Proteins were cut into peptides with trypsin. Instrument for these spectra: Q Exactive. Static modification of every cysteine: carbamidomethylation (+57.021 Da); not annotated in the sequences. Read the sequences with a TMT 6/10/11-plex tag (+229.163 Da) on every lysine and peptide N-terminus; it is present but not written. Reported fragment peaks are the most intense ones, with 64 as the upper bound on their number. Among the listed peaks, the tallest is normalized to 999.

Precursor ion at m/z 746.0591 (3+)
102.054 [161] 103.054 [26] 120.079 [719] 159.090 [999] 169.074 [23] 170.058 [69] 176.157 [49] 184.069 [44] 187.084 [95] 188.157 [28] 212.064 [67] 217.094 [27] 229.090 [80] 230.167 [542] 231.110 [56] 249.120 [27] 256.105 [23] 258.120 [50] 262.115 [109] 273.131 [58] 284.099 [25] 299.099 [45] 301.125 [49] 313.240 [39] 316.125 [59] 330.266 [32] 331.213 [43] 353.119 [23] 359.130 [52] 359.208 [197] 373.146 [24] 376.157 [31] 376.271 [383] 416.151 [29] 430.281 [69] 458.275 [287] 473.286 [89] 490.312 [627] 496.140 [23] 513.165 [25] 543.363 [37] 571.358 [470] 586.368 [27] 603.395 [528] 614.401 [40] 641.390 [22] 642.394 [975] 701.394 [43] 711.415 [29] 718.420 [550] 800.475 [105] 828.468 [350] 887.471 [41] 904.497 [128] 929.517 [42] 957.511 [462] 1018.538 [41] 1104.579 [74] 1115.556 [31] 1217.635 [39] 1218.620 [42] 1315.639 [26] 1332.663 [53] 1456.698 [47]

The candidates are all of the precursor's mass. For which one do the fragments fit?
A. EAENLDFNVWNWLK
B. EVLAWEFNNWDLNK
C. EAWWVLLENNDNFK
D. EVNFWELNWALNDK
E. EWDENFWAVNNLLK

B fits best. Count of matched b and y ions: 2 for A, 15 for B, 2 for C, 4 for D and 2 for E.

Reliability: 99%
Peak annotations: 102.054 -> Imm-E; 120.079 -> Imm-F; 159.090 -> Imm-W; 229.090 -> internal NN; 230.167 -> cleaved tag; 258.120 -> internal AW; 262.115 -> internal FN; 273.131 -> internal NW-CO; 301.125 -> internal NW; 316.125 -> internal WE; 331.213 -> a_1; 359.208 -> b_1; 376.157 -> internal FNN; 376.271 -> y_1; 416.151 -> internal NWD; 430.281 -> a_2; 458.275 -> b_2; 473.286 -> y_2-NH3; 490.312 -> y_2; 543.363 -> a_3; 571.358 -> b_3; 586.368 -> y_3-NH3; 603.395 -> y_3; 614.401 -> a_4; 642.394 -> b_4; 701.394 -> y_4-NH3; 718.420 -> y_4; 800.475 -> a_5; 828.468 -> b_5; 887.471 -> y_5-NH3; 904.497 -> y_5; 929.517 -> a_6; 957.511 -> b_6; 1018.538 -> y_6; 1104.579 -> b_7; 1115.556 -> y_7-NH3; 1218.620 -> b_8; 1315.639 -> b_9-NH3; 1332.663 -> b_9